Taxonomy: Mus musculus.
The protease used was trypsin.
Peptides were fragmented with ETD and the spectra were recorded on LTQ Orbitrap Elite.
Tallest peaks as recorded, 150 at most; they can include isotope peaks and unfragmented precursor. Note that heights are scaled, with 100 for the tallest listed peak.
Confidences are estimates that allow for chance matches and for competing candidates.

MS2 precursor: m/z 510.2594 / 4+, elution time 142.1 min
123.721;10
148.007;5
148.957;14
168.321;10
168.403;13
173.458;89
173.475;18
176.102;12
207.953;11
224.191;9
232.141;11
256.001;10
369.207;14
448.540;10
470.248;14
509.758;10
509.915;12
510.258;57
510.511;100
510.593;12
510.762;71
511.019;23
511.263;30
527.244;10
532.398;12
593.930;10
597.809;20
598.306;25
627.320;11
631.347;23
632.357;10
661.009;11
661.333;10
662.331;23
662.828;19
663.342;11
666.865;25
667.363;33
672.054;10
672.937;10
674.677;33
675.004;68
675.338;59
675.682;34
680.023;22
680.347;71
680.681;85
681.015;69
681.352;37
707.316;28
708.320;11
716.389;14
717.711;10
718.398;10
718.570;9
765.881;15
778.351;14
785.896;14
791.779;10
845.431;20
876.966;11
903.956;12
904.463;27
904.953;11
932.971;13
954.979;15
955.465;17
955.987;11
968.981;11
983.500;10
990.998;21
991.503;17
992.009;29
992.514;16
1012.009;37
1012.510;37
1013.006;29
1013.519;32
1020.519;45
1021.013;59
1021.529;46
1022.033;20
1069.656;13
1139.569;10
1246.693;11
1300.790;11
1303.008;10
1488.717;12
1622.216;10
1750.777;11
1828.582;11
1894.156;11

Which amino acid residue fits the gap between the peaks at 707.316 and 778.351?
Between the peaks lies a gap of 71.035, matching alanine (A), for which the residue mass is 71.037.

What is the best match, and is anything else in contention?
1. SAGAC[Carbamidomethyl]TAAAFLREFVTHTK: 99%

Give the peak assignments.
{"176.102": "c2", "232.141": "z2", "369.207": "z3", "470.248": "z4", "597.809": "c12^2", "598.306": "c12^2 13C", "631.347": "z10^2", "707.316": "c8", "708.320": "c8 13C", "716.389": "z6", "778.351": "c9", "845.431": "z7", "903.956": "z16^2", "904.463": "c17^2", "954.979": "c18^2"}

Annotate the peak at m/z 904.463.
It is c17^2 at m/z 904.463: the first 17 residues (SAGACTAAAFLREFVTH), charge 2+.

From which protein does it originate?
Cytosol aminopeptidase (Lap3, Q9CPY7), residues 458 to 476.

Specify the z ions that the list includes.
z2, z3, z4, z6, z7, z10 and z16.